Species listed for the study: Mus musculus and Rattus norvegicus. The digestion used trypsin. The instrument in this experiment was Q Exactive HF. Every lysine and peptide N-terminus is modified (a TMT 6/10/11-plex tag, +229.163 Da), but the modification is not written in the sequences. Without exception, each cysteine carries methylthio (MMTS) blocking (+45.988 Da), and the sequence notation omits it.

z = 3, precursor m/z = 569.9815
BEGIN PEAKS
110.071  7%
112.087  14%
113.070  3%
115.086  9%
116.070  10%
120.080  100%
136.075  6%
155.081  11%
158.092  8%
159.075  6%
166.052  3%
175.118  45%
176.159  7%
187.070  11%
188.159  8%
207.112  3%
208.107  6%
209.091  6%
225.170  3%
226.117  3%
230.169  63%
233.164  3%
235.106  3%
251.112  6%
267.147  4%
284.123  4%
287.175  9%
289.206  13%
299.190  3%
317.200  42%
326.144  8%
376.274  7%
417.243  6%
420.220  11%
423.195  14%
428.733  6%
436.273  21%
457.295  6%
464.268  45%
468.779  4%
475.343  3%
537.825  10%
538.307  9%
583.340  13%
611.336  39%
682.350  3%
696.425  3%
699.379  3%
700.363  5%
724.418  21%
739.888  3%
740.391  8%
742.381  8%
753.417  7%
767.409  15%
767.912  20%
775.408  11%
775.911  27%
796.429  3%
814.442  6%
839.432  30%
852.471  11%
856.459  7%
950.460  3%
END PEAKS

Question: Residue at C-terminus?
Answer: Arginine (R)

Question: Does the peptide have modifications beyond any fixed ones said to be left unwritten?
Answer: No reportable modification.

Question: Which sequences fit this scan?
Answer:
* SFFLQPGERLER: confident

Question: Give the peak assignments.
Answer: R-NH3 immonium 112.087, F immonium 120.080, internal PG 155.081, y1-NH3 158.092, internal GE-CO 159.075, y1 175.118, internal GE 187.070, internal QP 226.117, intact tag 230.169, internal PGE 284.123, y4(2+) 287.175, a1 289.206, b1 317.200, y3 417.243, y7-NH3(2+) 420.220, y7(2+) 428.733, a2 436.273, b2 464.268, a3 583.340, b3 611.336, internal PGERLE 682.350, a4 696.425, b4 724.418, y6-NH3 742.381, b11(2+) 767.409, b11(2+) 13C 767.912, y7-NH3 839.432, b5 852.471, y7 856.459

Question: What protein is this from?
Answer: Major vault protein (Mvp, Q9EQK5, Mus musculus), residues 307 to 318; the same sequence is also encoded elsewhere (other genes: 1).